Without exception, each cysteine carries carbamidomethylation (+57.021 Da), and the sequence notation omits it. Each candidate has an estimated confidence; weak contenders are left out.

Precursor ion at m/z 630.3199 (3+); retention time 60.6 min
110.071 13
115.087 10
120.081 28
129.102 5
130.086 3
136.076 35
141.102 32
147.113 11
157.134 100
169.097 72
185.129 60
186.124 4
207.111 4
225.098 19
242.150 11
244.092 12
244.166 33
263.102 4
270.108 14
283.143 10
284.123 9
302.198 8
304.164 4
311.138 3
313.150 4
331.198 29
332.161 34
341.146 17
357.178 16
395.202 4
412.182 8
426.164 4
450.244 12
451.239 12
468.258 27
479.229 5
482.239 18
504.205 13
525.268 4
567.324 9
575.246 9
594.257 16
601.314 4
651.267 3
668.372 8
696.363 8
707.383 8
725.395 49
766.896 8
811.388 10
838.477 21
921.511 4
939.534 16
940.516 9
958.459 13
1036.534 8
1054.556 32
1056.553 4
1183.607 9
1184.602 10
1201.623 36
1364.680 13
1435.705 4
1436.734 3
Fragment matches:
- immonium H, 110.07
- immonium F, 120.08
- y1-H2O+, 129.10
- y1-NH3+, 130.09
- immonium Y, 136.08
- int. PA-CO, 141.10
- y1+, 147.11
- a2+, 157.13
- int. PA, 169.10
- b2+, 185.13
- int. HS, 225.10
- b3+, 242.15
- int. AGD, 244.09
- y2+, 244.17
- int. FD, 263.10
- int. GDP, 270.11
- int. YF-CO, 283.14
- int. DPA, 284.12
- int. YF, 311.14
- y3+, 331.20
- int. PAY, 332.16
- int. AGDP, 341.15
- b4+, 357.18
- int. GTVH, 395.20
- int. YFD, 426.16
- y4-H2O+, 450.24
- y4+, 468.26
- int. PAYF, 479.23
- b6+, 525.27
- y5+, 567.32
- int. PAYFD, 594.26
- y11++, 601.31
- y6+, 668.37
- y7-H2O+, 707.38
- y7+, 725.40
- y14++, 766.90
- y8+, 838.48
- y9-H2O+, 921.51
- y9+, 939.53
- y10-H2O+, 1036.53
- y10+, 1054.56
- y11-H2O+, 1183.61
- y11-NH3+, 1184.60
- y11+, 1201.62
- y12+, 1364.68
Candidate: LAGDPAYFDTLGTVHSPK (very high, 99%)
Chemical formula: C86H129N21O27
Theoretical neutral mass: 1887.9367 Da
Share of listed intensity explained: 85%
Precursor neutral mass: 1887.938 Da

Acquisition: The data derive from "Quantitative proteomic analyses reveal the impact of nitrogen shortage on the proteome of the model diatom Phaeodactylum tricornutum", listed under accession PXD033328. The sample originates from Phaeodactylum tricornutum. Conditions of this sample: strain: Pt1 CCMP2561; material: cells; time: 7 days. Proteins were cut into peptides with trypsin. Mass spectrometer: Q Exactive HF. Fragmentation method: HCD.